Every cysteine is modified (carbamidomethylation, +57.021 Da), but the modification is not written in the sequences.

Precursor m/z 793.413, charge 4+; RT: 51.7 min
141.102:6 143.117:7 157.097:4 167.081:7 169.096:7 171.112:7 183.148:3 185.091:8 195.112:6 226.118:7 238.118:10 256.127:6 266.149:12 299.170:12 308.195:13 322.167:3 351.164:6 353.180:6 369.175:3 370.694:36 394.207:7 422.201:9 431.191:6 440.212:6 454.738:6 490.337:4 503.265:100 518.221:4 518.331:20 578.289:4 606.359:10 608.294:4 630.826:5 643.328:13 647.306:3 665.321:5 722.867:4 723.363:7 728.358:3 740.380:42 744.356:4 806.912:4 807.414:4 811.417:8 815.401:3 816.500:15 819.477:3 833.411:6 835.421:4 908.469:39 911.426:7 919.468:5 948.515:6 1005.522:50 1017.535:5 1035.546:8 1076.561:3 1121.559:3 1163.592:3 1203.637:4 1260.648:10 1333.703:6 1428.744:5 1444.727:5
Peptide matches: {"AVQPPLPLPGFESPAGPAPSPSAPPAPPWQGR": "99%"}
Bonds covered: 16 of 31
Source protein: Transcriptional enhancer factor TEF-3 (TEAD4, Q15561)
Residues: 186-217
Protein's organism: Homo sapiens
Neutral mass: 3169.623 Da
Order taken from the database: A1-V2, P4-L6, P7-L8, P9-S13, P14-A15, P17-A18, P19-S20, P28-R32
Peak labels: y9++ = 503.265; y9+ = 1005.522; y6+ = 740.380; y8+ = 908.469; y6++ = 370.694; PPLPL internal = 518.331; b8+ = 816.500; y5+ = 643.328; PPL internal = 308.195; b3+ = 299.170; PAP internal = 266.149; SPA-H2O internal = 238.118; b6+ = 606.359; y12+ = 1260.648; y7+ = 811.417; SP internal = 185.091; PA internal = 169.096; y14++ iso1 = 723.363; b2+ = 171.112; a2+ = 143.117; PAGPA internal = 394.207; QP internal = 226.118; SP-H2O internal = 167.081; PSPSA internal = 440.212; PGFE internal = 431.191; b13+ = 1333.703; y8++ = 454.738; SPA internal = 256.127; PAPS internal = 353.180; PP internal = 195.112; PA-CO internal = 141.102; y12++ = 630.826; y14+ = 1444.727; y19++ = 919.468; y16++ iso1 = 807.414; PGFES internal = 518.221; y14++ = 722.867; SP-CO internal = 157.097; y17++ = 835.421; y16++ = 806.912; y5++ = 322.167; y10+ = 1076.561; PSPS internal = 369.175; y11+ = 1163.592

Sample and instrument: Sample origin: Homo sapiens. Fragmentation | HCD.